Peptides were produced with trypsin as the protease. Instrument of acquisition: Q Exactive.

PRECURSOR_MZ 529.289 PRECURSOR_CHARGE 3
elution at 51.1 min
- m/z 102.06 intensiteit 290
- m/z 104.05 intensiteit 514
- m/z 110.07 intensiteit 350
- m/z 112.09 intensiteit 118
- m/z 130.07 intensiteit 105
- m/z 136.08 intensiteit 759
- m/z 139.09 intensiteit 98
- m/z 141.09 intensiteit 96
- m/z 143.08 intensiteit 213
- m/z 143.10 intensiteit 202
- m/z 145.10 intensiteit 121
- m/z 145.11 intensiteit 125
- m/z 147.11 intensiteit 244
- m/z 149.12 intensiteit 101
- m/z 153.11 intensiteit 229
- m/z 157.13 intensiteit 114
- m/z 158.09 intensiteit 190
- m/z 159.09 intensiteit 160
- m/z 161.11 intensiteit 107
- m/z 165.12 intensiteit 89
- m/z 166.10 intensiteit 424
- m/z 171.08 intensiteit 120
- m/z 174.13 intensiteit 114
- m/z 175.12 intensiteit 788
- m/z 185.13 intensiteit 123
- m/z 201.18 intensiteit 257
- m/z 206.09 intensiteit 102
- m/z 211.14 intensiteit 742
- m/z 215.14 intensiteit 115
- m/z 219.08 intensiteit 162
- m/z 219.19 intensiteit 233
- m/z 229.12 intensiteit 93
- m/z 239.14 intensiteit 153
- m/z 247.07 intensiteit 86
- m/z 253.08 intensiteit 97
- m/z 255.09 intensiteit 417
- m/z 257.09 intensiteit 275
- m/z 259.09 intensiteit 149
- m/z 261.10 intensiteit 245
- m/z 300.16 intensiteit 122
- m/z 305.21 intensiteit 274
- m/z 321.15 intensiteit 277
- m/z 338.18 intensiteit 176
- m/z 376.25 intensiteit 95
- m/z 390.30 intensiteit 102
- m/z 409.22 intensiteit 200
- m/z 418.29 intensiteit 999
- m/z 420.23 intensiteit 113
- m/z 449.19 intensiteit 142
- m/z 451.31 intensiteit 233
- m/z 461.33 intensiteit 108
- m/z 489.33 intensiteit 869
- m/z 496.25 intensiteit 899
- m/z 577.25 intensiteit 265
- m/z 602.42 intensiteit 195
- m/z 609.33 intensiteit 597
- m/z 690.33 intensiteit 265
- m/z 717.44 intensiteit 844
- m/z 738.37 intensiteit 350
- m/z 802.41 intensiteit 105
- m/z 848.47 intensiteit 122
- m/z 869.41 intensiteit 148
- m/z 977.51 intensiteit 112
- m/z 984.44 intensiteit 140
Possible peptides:
1. (+304.21)-LALDMEISAYR, probability 0.99
Monoisotopic mass: 1584.8488 Da; Bond coverage: 10 of 10; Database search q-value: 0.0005; Order not shown by the fragments: none
Labelled peaks:
- m/z 102.06 intensiteit 290 Imm-E
- m/z 104.05 intensiteit 514 Imm-M
- m/z 110.07 intensiteit 350 n/a
- m/z 112.09 intensiteit 118 Imm-R-NH3
- m/z 130.07 intensiteit 105 n/a
- m/z 136.08 intensiteit 759 Imm-Y
- m/z 139.09 intensiteit 98 n/a
- m/z 141.09 intensiteit 96 n/a
- m/z 143.08 intensiteit 213 n/a
- m/z 143.10 intensiteit 202 n/a
- m/z 145.10 intensiteit 121 n/a
- m/z 145.11 intensiteit 125 n/a
- m/z 147.11 intensiteit 244 n/a
- m/z 149.12 intensiteit 101 n/a
- m/z 153.11 intensiteit 229 n/a
- m/z 157.13 intensiteit 114 int(AL-CO)
- m/z 158.09 intensiteit 190 y1-NH3
- m/z 159.09 intensiteit 160 n/a
- m/z 161.11 intensiteit 107 n/a
- m/z 165.12 intensiteit 89 n/a
- m/z 166.10 intensiteit 424 n/a
- m/z 171.08 intensiteit 120 n/a
- m/z 174.13 intensiteit 114 n/a
- m/z 175.12 intensiteit 788 y1
- m/z 185.13 intensiteit 123 int(AL)
- m/z 201.18 intensiteit 257 n/a
- m/z 206.09 intensiteit 102 n/a
- m/z 211.14 intensiteit 742 n/a
- m/z 215.14 intensiteit 115 n/a
- m/z 219.08 intensiteit 162 int(DM-CO)
- m/z 219.19 intensiteit 233 n/a
- m/z 229.12 intensiteit 93 int(LD)
- m/z 239.14 intensiteit 153 n/a
- m/z 247.07 intensiteit 86 int(DM)
- m/z 253.08 intensiteit 97 n/a
- m/z 255.09 intensiteit 417 n/a
- m/z 257.09 intensiteit 275 n/a
- m/z 259.09 intensiteit 149 n/a
- m/z 261.10 intensiteit 245 n/a
- m/z 300.16 intensiteit 122 int(ALD)
- m/z 305.21 intensiteit 274 n/a
- m/z 321.15 intensiteit 277 y2-NH3
- m/z 338.18 intensiteit 176 y2
- m/z 376.25 intensiteit 95 n/a
- m/z 390.30 intensiteit 102 a1
- m/z 409.22 intensiteit 200 y3
- m/z 418.29 intensiteit 999 b1
- m/z 420.23 intensiteit 113 n/a
- m/z 449.19 intensiteit 142 n/a
- m/z 451.31 intensiteit 233 n/a
- m/z 461.33 intensiteit 108 a2
- m/z 489.33 intensiteit 869 b2
- m/z 496.25 intensiteit 899 y4
- m/z 577.25 intensiteit 265 n/a
- m/z 602.42 intensiteit 195 b3
- m/z 609.33 intensiteit 597 y5
- m/z 690.33 intensiteit 265 n/a
- m/z 717.44 intensiteit 844 b4
- m/z 738.37 intensiteit 350 y6
- m/z 802.41 intensiteit 105 n/a
- m/z 848.47 intensiteit 122 b5
- m/z 869.41 intensiteit 148 y7
- m/z 977.51 intensiteit 112 b6
- m/z 984.44 intensiteit 140 y8